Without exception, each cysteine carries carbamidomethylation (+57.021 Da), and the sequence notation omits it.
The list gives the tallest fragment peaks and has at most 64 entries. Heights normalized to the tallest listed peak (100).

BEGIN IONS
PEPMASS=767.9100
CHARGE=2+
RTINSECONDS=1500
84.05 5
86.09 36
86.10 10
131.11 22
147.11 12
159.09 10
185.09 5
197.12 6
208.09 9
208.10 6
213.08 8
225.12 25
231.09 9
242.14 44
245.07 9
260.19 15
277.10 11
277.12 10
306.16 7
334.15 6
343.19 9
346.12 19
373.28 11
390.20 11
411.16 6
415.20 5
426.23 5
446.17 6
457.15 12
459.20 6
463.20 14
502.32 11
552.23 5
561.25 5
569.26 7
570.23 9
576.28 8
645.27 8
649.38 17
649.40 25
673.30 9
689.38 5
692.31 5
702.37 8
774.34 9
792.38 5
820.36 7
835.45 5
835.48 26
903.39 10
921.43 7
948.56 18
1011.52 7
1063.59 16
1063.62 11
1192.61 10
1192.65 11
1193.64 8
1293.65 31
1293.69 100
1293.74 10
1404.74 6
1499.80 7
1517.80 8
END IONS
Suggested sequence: LQTEDLWFEILK (near certain)
PTMs: none | Molecular formula: C73H111N15O21 | Explained intensity: 40% | Bonds covered: 8 of 11 | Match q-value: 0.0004 | Measured neutral mass: 1533.805 Da | Order taken from the database: L1-Q2, I10-K12
Ion assignments: 1293.69 y10, 86.09 imm(L/I), 835.48 y6, 225.12 b2-NH3, 649.40 y5, 948.56 y7, 1063.59 y8, 502.32 y4, 373.28 y3, 1192.61 y9, 570.23 b5-NH3, 702.37 y11-H2O++, 576.28 int. LWFE, 569.26 b5-H2O, 1404.74 y11-NH3, 84.05 imm(E-H2O), 415.20 int. DLW

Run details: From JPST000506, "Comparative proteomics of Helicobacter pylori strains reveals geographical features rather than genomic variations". The sample: organism: Helicobacter pylori. Enzymatic digestion was performed using trypsin.